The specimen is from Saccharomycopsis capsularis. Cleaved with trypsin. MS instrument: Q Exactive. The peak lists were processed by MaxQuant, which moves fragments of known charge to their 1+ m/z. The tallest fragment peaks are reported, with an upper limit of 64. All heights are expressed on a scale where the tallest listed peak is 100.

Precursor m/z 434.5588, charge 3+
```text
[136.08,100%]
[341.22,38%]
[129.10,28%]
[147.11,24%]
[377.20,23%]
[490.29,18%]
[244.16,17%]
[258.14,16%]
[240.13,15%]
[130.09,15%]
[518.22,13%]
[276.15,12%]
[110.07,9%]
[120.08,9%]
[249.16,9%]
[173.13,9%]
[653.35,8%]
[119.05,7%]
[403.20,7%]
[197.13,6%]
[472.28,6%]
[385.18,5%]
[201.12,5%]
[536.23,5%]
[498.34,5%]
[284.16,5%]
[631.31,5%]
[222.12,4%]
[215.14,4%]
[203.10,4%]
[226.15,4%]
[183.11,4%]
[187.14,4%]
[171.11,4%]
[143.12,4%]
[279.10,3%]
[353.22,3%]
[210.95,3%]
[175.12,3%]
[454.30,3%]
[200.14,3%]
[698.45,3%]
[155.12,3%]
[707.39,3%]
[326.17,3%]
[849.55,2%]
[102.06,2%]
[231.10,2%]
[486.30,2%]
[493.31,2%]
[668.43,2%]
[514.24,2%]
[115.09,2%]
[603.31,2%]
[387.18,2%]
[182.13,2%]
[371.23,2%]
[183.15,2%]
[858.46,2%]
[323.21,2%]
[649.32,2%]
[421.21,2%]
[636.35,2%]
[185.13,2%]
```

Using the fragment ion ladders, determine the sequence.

The precursor's neutral mass is 1300.655 Da, given m/z 434.5588 and charge 3+.

The y series goes from the C-terminus, and its starting value is water plus a proton (19.018):
y1 147.11: +128.09 = K
y2 276.15: +129.04 = E
y3 377.20: +101.05 = T
y4 490.29: +113.09 = L/I
y5 653.35: +163.06 = Y
Last y ion to whole peptide (MH+): 648.31 = an unread stretch

b series, N-terminal residue first, counted from a proton (1.007):
b2 258.14: +257.13 = a gap that fits A + W, or E + K, or R + T (order open)
b3 421.21: +163.07 = Y
b4 536.23: +115.02 = D
b5 649.32: +113.09 = L/I

Putting the steps together: [257.13]YDLYLTEK. This is not a full sequence. Read L as L or I.

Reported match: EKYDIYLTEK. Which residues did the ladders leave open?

257.13 Da is EK, whose residues add up to 257.138.
Calculated mass 1300.655 Da; observed 1300.655 Da.

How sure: high
Peaks accounted for: {"147.11": "y1", "276.15": "y2", "377.20": "y3", "490.29": "y4", "653.35": "y5", "258.14": "b2", "421.21": "b3", "536.23": "b4", "649.32": "b5", "129.10": "y1-H2O", "130.09": "y1-NH3", "472.28": "y4-H2O", "240.13": "b2-H2O", "403.20": "b3-H2O", "518.22": "b4-H2O", "631.31": "b5-H2O", "102.06": "a1", "187.14": "internal LT-CO", "197.13": "internal LT-H2O", "203.10": "internal TE-CO", "215.14": "internal LT", "231.10": "internal TE", "279.10": "internal YD", "136.08": "immonium Y"}